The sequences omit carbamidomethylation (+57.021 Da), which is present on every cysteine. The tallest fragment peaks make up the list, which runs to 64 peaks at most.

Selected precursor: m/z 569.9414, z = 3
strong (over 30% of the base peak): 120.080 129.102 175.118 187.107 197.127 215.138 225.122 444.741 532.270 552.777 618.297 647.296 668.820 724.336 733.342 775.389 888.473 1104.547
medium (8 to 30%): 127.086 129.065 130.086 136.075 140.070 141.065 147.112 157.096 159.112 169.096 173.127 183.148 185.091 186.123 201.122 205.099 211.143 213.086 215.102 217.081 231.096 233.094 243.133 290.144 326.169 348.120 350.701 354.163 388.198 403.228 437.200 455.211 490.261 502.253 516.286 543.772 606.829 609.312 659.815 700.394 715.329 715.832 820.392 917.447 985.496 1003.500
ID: ELETMTDLKDELDR
Chance of being right: 99%
PTMs: none; Mass error: -0.5 ppm; Explained intensity: 61%; Bonds covered: 12 of 13; Taxon: Sparus aurata; Measured neutral mass: 1706.802 Da
Annotated peaks: 175.12 = y1; 205.10 = int TM-CO; 213.09 = int ET-H2O; 215.14 = a2; 217.08 = int TD; 225.12 = b2-H2O; 231.10 = int ET; 233.09 = int TM; 243.13 = b2; 290.14 = y2; 348.12 = int MTD; 354.16 = b3-H2O; 388.20 = y6^2; 403.23 = y3; 444.74 = y7^2; 455.21 = b4-H2O; 502.25 = y8^2; 532.27 = y4; 543.77 = y9-H2O^2; 552.78 = y9^2; 618.30 = y10^2; 647.30 = y5; 659.82 = y11-H2O^2; 668.82 = y11^2; 724.34 = y12-H2O^2; 733.34 = y12^2; 775.39 = y6; 888.47 = y7; 985.50 = y8-H2O; 1003.50 = y8; 1104.55 = y9

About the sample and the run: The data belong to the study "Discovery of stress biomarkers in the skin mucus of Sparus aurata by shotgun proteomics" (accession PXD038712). The biological material was derived from Sparus aurata. Proteolytic enzyme: trypsin. These spectra were measured on Q Exactive.